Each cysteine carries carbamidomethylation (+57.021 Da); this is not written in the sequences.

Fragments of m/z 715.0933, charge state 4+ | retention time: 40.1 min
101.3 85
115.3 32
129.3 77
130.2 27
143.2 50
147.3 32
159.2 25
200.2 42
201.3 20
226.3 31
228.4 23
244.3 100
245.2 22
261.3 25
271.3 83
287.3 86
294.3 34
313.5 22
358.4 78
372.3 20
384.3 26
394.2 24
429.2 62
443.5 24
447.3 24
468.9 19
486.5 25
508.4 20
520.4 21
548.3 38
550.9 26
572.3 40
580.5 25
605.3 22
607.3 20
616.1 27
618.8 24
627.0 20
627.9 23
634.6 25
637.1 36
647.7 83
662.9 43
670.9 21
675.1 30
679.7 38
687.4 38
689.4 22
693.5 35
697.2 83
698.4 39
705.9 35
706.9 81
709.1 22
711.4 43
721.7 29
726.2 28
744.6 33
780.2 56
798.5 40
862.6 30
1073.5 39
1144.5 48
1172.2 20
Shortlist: {"AAQPPTETAESSQAEEEKDAVDEAKPK as its M+1 isotope": 0.90}
Molecular formula: C118H190N32O50 | Share of listed intensity explained: 28% | Backbone bonds with an ion: 12 of 26 | Neutral mass: 2856.344 Da (M+1 peak) | Residues the ladder does not order: P4-E7, T8-Q13, K18-V21
Marked peaks: 115.3 is a2; 143.2 is b2; 147.3 is y1; 226.3 is y2-H2O; 244.3 is y2; 271.3 is b3; 372.3 is y3; 443.5 is y4; 447.3 is b5-H2O; 520.4 is y14³⁺; 548.3 is b6-H2O; 550.9 is y10²⁺; 572.3 is y5; 687.4 is y6; 721.7 is y20³⁺; 744.6 is y13²⁺; 780.2 is y14²⁺

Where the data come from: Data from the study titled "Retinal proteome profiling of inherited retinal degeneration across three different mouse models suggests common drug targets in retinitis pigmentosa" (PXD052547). The sample material stems from Mus musculus. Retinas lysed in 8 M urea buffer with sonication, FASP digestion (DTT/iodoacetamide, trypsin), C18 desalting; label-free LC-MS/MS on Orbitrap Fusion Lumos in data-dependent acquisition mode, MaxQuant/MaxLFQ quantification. Conditions of this sample: material: retina; genotype: RhoP23H/WT heterozygous; health: retinitis pigmentosa model (autosomal dominant). Enzyme used for proteolysis: trypsin. Note that the data were acquired on Orbitrap Fusion Lumos with HCD fragmentation. Fragment tolerance: 0.5 m/z.